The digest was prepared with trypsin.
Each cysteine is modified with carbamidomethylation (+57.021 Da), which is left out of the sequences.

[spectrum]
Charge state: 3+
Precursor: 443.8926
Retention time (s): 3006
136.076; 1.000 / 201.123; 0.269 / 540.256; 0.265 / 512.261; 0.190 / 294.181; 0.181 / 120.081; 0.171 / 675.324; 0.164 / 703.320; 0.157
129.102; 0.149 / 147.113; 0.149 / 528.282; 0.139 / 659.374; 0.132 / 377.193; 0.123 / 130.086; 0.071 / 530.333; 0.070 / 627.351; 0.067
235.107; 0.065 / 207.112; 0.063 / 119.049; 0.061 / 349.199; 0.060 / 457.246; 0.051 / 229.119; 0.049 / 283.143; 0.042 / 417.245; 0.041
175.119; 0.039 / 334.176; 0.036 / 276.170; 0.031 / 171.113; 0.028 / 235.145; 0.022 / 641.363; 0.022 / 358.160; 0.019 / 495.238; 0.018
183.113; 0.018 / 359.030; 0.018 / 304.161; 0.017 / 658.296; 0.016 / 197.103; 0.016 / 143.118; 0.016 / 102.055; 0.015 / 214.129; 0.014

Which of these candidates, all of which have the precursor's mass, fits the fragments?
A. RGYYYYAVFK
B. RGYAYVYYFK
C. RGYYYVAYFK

C: RGYYYVAYFK.

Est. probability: 0.99
Ion assignments:
F immonium	120.081
y1-18	129.102
y1-17	130.086
Y immonium	136.076
int(VA-28)	143.118
y1	147.113
int(VA)	171.113
b2-17	197.103
int(AY-28)	207.112
b2	214.129
int(AY)	235.107
y2-18	276.170
y2	294.181
int(YVA)	334.176
a3	349.199
b3	377.193
y3	457.246
a4	512.261
y4	528.282
b4	540.256
y5	627.351
a5	675.324
b5	703.320